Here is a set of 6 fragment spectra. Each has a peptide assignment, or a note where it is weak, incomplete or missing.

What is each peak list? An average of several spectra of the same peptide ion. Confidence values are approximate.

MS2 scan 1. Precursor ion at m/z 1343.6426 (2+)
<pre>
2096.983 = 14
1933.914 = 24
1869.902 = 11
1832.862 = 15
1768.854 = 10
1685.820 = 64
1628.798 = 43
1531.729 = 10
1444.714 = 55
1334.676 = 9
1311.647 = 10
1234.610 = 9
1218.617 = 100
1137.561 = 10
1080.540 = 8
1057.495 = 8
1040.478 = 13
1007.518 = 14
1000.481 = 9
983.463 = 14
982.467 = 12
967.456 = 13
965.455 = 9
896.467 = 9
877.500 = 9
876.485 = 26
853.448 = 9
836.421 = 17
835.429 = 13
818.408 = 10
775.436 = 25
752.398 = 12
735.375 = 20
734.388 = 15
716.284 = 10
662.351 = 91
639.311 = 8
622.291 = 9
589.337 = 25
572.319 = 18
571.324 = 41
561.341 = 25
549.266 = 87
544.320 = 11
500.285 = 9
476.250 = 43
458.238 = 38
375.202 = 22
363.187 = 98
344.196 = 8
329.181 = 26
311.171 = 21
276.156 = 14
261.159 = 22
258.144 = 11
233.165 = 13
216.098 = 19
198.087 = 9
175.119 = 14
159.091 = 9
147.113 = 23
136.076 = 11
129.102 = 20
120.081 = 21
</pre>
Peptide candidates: {"FLN[+0.9840]TLYTM[+15.9949]GPSPEPNMTILWSEK": "probable"}
Elemental formula: C122H184N26O38S2
Share of listed intensity explained: 66%
Species: Escherichia coli
Marked peaks:
147.113,y(1)
276.156,y(2)
363.187,y(3)
549.266,y(4)
662.351,y(5)
775.436,y(6)
876.485,y(7)
1007.518,y(8)
1218.617,y(10)
1444.714,y(12)
1628.798,y(14)
1685.820,y(15)
1832.862,y(16)
1933.914,y(17)
967.456,y(17)^2
2096.983,y(18)
261.159,b(2)
129.102,y(1)-H2O
258.144,y(2)-H2O
1768.854,y(16)-CH4SO
1869.902,y(17)-CH4SO
735.375,b(6)-H2O
836.421,b(7)-H2O
983.463,b(8)-H2O
1040.478,b(9)-H2O
233.165,a(2)
1311.647,p-CH4SO^2
500.285,internal-ILWS
622.291,internal-PSPEPN
120.081,imm F
136.076,imm Y
159.091,imm W
877.500,y(7) iso1

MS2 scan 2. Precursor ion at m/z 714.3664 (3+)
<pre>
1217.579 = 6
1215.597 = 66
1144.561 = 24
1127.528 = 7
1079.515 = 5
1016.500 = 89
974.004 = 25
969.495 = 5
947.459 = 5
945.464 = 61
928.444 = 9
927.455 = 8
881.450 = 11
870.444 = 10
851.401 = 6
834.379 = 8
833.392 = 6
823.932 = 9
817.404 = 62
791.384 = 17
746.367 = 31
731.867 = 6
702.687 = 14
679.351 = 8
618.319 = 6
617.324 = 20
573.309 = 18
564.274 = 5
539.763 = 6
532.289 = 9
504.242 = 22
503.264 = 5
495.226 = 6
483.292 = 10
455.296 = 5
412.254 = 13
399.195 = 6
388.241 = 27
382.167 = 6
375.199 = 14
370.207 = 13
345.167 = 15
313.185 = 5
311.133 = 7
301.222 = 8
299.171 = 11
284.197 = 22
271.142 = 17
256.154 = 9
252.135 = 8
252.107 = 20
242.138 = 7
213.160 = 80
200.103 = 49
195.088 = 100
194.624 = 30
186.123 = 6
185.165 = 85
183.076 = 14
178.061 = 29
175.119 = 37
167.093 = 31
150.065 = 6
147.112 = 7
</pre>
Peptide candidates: {"GHGKDALGQVDIVANYN[+0.9840]GRR": "secure"}
Elemental formula: C90H145N31O30
Share of listed intensity explained: 36%
Species: Escherichia coli
Marked peaks:
175.119,y(1)
388.241,y(3)
194.624,y(3)^2
503.264,y(4)
252.135,y(4)^2
851.401,y(7)
532.289,y(9)^2
731.867,y(13)^2
823.932,y(15)^2
881.450,y(16)^2
945.464,y(17)^2
974.004,y(18)^2
195.088,b(2)
252.107,b(3)
495.226,b(5)
679.351,b(7)
539.763,b(11)^2
382.167,y(6)-NH3^2
834.379,y(7)-NH3
167.093,a(2)
284.197,internal-IVA
299.171,internal-LGQ
370.207,internal-ALGQ

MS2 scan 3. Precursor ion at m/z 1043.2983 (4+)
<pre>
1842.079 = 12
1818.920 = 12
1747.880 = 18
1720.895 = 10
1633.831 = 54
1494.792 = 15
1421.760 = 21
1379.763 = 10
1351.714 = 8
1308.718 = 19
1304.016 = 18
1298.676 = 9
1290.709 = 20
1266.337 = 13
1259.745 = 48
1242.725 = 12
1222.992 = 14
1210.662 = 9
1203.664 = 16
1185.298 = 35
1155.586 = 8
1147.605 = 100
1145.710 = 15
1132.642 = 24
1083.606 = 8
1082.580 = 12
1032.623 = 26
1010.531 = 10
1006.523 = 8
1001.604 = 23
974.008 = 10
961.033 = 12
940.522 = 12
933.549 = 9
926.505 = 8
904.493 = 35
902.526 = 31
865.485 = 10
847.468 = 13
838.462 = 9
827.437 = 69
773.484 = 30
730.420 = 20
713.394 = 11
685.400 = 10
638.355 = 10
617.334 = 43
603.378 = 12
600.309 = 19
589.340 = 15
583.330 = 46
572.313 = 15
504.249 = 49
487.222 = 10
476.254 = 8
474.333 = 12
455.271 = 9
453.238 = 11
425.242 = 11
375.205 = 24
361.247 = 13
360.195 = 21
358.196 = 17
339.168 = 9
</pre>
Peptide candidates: {"FINELLPVIDSLDRALEVADKANPDMSAMVEGIELTLK": "secure"}
Elemental formula: C184H305N45O60S2
Share of listed intensity explained: 57%
Species: Escherichia coli
Marked peaks:
361.247,y(3)
474.333,y(4)
603.378,y(5)
773.484,y(7)
902.526,y(8)
1001.604,y(9)
1132.642,y(10)
1203.664,y(11)
1290.709,y(12)
1421.760,y(13)
1633.831,y(15)
1747.880,y(16)
1818.920,y(17)
974.008,y(18)^2
1720.895,y(32)^2
1147.605,y(32)^3
1185.298,y(33)^3
1222.992,y(34)^3
1304.016,y(36)^3
375.205,b(3)
504.249,b(4)
617.334,b(5)
730.420,b(6)
487.222,b(4)-NH3
600.309,b(5)-NH3
713.394,b(6)-NH3
961.033,b(17)-H2O^2
1308.718,b(24)-H2O^2
476.254,a(4)
589.340,a(5)
425.242,internal-PVID

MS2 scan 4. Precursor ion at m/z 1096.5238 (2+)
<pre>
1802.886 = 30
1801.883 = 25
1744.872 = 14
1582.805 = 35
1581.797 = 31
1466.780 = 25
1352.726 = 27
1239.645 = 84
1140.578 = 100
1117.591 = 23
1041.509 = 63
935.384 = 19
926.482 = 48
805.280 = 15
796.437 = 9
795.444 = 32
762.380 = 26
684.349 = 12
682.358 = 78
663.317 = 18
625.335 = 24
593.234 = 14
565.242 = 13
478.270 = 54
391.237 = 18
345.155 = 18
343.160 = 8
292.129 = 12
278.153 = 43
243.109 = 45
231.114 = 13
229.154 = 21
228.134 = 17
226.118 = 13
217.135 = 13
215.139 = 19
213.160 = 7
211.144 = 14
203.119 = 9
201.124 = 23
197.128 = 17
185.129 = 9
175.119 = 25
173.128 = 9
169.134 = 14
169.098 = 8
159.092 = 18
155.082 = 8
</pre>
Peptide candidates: {"GAN[+0.9840]FGYDNLVVDMLGFSIMK": "uncertain", "GANFGYDN[+0.9840]LVVDMLGFSIMK": "uncertain"}
Species: Escherichia coli
Marked peaks for the first candidate:
278.153,y(2)
391.237,y(3)
478.270,y(4)
625.335,y(5)
682.358,y(6)
795.444,y(7)
926.482,y(8)
1041.509,y(9)
1140.578,y(10)
1239.645,y(11)
1352.726,y(12)
1466.780,y(13)
1581.797,y(14)
1744.872,y(15)
1801.883,y(16)
593.234,b(6)-H2O
935.384,b(9)-H2O
173.128,internal-SI-CO
201.124,internal-SI
213.160,internal-LV
228.134,internal-NL
292.129,internal-GFS
343.160,internal-DNL
796.437,y(7) iso1
1582.805,y(14) iso1
1802.886,y(16) iso1

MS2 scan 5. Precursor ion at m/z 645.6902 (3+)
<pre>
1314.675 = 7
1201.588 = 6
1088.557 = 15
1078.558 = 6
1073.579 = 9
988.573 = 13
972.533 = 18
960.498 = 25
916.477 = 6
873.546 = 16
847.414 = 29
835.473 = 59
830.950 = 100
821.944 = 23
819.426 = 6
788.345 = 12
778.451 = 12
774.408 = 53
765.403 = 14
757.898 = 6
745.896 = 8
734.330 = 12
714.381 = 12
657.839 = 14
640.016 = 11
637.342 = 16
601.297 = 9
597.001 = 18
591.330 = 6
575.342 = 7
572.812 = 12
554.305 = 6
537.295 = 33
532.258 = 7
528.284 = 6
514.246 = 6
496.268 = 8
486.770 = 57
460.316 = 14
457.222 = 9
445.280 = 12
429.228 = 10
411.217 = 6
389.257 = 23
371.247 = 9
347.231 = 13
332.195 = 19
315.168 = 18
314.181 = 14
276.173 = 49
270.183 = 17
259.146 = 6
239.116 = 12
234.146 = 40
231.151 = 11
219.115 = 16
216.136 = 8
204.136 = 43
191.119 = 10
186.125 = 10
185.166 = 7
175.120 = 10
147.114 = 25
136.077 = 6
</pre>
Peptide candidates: {"FKLGGGHGGHNGLKDIISK": "secure"}
Elemental formula: C86H139N27O24
Share of listed intensity explained: 24%
Species: Escherichia coli
Marked peaks:
147.114,y(1)
234.146,y(2)
347.231,y(3)
460.316,y(4)
575.342,y(5)
873.546,y(8)
276.173,b(2)
389.257,b(3)
216.136,y(2)-H2O
765.403,y(16)-NH3^2
821.944,y(17)-NH3^2
259.146,b(2)-NH3
371.247,b(3)-H2O
186.125,b(3)-H2O^2
640.016,p-NH3^3

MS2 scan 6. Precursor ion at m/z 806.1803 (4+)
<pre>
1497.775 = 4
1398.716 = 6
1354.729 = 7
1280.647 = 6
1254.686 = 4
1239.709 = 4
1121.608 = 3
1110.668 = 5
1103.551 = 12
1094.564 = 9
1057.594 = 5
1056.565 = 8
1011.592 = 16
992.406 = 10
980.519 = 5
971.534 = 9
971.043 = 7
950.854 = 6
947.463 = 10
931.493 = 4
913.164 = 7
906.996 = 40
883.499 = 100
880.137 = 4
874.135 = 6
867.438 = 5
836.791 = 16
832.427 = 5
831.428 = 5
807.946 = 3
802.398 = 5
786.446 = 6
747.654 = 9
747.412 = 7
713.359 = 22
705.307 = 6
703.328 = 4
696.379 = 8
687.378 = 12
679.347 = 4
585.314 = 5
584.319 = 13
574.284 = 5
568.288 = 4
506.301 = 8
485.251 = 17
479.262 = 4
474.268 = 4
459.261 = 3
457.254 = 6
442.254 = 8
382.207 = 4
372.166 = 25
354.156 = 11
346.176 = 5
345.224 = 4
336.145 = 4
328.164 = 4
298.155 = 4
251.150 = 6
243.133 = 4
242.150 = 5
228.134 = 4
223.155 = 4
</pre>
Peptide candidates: {"FSHLVEPGLN[+0.9840]WKPTFIDEVKPVNVEAVR": "secure"}
Elemental formula: C150H229N37O42
Share of listed intensity explained: 71%
Species: Escherichia coli
Marked peaks:
345.224,y(3)
474.268,y(4)
687.378,y(6)
786.446,y(7)
883.499,y(8)
442.254,y(8)^2
1011.592,y(9)
506.301,y(9)^2
1110.668,y(10)
1239.709,y(11)
1354.729,y(12)
807.946,y(14)^2
906.996,y(16)^2
971.043,y(17)^2
1121.608,y(19)^2
880.137,y(23)^3
913.164,y(24)^3
950.854,y(25)^3
747.654,y(26)^4
372.166,b(3)
485.251,b(4)
584.319,b(5)
713.359,b(6)
867.438,b(8)
980.519,b(9)
354.156,b(3)-H2O
457.254,a(4)
223.155,internal-HL-CO
251.150,internal-HL
328.164,internal-PTF-H2O
346.176,internal-PTF
459.261,internal-PTFI
479.262,internal-HLVE
574.284,internal-PTFID
703.328,internal-PTFIDE
585.314,b(5) iso1
971.534,y(17)^2 iso1

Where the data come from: The material is from Escherichia coli. Fragment ions were generated by HCD.